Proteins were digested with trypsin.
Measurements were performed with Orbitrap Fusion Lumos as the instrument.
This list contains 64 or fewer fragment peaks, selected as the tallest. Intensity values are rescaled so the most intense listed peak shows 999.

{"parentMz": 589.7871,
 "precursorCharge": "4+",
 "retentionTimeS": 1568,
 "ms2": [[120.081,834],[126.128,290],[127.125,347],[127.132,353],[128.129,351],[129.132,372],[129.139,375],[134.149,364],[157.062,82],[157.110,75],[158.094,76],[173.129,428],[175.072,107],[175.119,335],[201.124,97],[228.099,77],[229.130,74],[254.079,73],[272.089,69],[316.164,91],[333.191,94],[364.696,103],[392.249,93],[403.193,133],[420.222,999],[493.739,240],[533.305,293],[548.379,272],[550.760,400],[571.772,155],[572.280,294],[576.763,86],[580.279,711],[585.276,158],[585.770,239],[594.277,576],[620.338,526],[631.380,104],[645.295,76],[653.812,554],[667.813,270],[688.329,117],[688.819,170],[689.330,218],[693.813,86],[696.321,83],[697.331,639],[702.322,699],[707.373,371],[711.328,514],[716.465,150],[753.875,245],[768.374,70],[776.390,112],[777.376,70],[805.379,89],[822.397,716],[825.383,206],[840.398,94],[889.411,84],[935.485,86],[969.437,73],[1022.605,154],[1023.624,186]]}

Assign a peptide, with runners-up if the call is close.
RGVSGDREENSFSLN(deam)SSISSAR
Conf.: very strong, 99%

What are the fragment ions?
175.119 y1+ | 333.191 y3+ | 420.222 y4+ | 533.305 y5+ | 620.338 y6+ | 707.373 y7+ | 822.397 y8+ | 935.485 y9+ | 229.130 b5++ | 572.280 b6+ | 364.696 b7++ | 493.739 b9++ | 550.760 b10++ | 594.277 b11++ | 667.813 b12++ | 711.328 b13++ | 825.383 b15++ | 157.110 y1-H2O+ | 158.094 y1-NH3+ | 316.164 y3-NH3+ | 403.193 y4-NH3+ | 805.379 y8-NH3+ | 840.398 b8-NH3+ | 969.437 b9-NH3+ | 585.770 b11-NH3++ | 702.322 b13-H2O++ | 585.276 precursor-H2O++++ | 157.062 int(SS-H2O) | 173.129 int(SL-CO) | 175.072 int(SS) | 201.124 int(SL) | 120.081 immonium F

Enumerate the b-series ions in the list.
b5, b6, b7, b9, b10, b11, b12, b13 and b15.

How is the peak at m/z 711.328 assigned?
mz=711.328; ion=b13++; description=the first 13 residues (RGVSGDREENSFS), charge 2+

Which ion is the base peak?
m/z 420.222 is y4+: the last 4 residues (SSAR), charge 1+.

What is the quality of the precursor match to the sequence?
Expected m/z 589.7835; deviation +6.0 ppm.